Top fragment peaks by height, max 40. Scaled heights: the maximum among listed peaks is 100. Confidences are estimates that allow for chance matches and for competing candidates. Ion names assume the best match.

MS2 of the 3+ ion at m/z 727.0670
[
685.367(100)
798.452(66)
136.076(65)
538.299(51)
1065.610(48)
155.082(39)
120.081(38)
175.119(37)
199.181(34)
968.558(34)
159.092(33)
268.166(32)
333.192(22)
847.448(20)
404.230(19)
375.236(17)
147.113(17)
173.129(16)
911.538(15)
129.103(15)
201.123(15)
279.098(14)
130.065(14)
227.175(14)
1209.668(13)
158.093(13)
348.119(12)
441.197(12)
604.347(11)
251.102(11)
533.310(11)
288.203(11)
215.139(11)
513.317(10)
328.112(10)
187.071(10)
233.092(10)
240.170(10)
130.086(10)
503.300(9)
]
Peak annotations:
175.12 y1
288.20 y2
375.24 y3
538.30 y4
685.37 y5
798.45 y6
911.54 y7
968.56 y8
1065.61 y9
533.31 y9^2+
1209.67 y11
227.18 b2
158.09 y1-NH3
199.18 a2
155.08 int. PG
173.13 int. SL-CO
187.07 int. GE
201.12 int. SL
215.14 int. TL
233.09 int. YS-H2O
251.10 int. YS
268.17 int. PGL
120.08 immonium F
136.08 immonium Y
What it could be:
1. LLNETLGEVGSPGLLFYSLR selected as M+1 [probable]
Modified residues: none
Chemical formula: C100H160N24O30
Monoisotopic mass: 2177.1732 Da
Cleavages seen: 11 of 19
Order not fixed by the main ion series: N3-V9, G10-S11

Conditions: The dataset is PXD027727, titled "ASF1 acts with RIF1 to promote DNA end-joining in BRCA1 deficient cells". The specimen is from Homo sapiens. Recorded for this sample: strain: HEK293T; material: cells; genotype: overexpression of SFB-tagged ASF1B; treatment: bait: SFB-ASF1B; extract: tandem affinity purification. The digesting enzyme was trypsin. MS instrument: Q Exactive HF | fragmentation: HCD.